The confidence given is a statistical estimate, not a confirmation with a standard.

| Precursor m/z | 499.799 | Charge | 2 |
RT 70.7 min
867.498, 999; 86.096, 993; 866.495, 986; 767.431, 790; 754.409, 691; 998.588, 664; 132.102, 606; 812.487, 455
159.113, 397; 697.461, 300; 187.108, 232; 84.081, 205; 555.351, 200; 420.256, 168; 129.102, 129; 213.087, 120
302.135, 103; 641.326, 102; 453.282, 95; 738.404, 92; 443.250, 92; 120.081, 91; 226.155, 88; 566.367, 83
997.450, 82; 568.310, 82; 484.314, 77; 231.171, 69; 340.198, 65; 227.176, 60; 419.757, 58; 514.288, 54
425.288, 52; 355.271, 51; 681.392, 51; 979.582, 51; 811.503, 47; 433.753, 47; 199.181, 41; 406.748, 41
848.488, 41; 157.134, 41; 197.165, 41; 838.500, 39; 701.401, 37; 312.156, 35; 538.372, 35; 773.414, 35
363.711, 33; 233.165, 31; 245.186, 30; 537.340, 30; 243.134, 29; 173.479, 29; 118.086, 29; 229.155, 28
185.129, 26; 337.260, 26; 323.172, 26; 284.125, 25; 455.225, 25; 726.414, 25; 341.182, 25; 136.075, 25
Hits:
#1 SVDPKNLLL 0.98
Elemental formula: C45H79N11O14; Monoisotopic mass: 997.5808 Da; Matched intensity: 62%; Bond coverage: 5 of 8; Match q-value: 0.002; Protein: Centrosomal protein of 192 kDa (CEP192, Q8TEP8); Position in protein: 1694-1702; Measured neutral mass: 997.583 Da; Order taken from the database: S1-V2, P4-N6
Explained peaks:
84.08 → imm K-17
86.10 → imm L/I
132.10 → y1
159.11 → a2
187.11 → b2
213.09 → int. DP
226.16 → int. PK
227.18 → y2-18
245.19 → y2
284.13 → b3-18
302.14 → b3
312.16 → int. VDP
340.20 → int. PKN
341.18 → int. DPK
406.75 → y7(2+)
453.28 → int. PKNL
455.23 → int. DPKN
566.37 → int. PKNLL
641.33 → b6
697.46 → y6
726.41 → a7
754.41 → b7
812.49 → y7
867.50 → b8
998.59 → prec

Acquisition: Sample from Homo sapiens. The sample: run type: fraction series; strain: SK-N-MC expressing HLA-A*02:01; material: cells; health: Ewing sarcoma; treatment: untreated; extract: HLA class I peptides (bb7.2 immunoprecipitation); fraction: 4. The experiment did not involve protease digestion of the sample. MS used: Orbitrap Fusion.